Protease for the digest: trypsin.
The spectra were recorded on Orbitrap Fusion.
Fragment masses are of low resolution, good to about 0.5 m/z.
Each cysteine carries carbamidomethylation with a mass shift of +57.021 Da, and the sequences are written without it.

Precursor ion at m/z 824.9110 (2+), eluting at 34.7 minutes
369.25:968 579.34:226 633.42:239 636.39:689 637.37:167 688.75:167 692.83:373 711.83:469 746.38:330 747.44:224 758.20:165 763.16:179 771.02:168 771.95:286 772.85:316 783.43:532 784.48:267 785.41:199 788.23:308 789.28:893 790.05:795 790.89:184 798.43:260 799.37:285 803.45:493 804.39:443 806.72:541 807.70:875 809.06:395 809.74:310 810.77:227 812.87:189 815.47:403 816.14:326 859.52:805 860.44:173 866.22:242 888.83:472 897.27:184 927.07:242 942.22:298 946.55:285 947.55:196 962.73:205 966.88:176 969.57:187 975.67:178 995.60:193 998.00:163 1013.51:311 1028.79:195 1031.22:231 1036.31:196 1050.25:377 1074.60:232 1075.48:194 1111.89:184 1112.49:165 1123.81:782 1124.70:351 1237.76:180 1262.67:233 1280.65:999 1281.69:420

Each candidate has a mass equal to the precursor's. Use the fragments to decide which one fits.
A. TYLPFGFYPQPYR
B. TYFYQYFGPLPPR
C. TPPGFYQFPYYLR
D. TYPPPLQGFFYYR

B, sequence TYFYQYFGPLPPR. Matched fragment ions of the b and y series: 2 for A, 11 for B, 2 for C and 1 for D.

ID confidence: 0.99
Ions assigned: 1280.65: b10 | 369.25: y3 | 636.39: y6 | 783.43: y7 | 1281.69: b10 isotope | 692.83: y11^2+ | 816.14: precursor-18^2+ | 1013.51: b7 | 946.55: y8 | 784.48: y7 isotope | 1262.67: b10-18 | 1074.60: y9 | 579.34: y5 | 947.55: y8 isotope | 1075.48: y9 isotope | 1237.76: y10 | 637.37: y6 isotope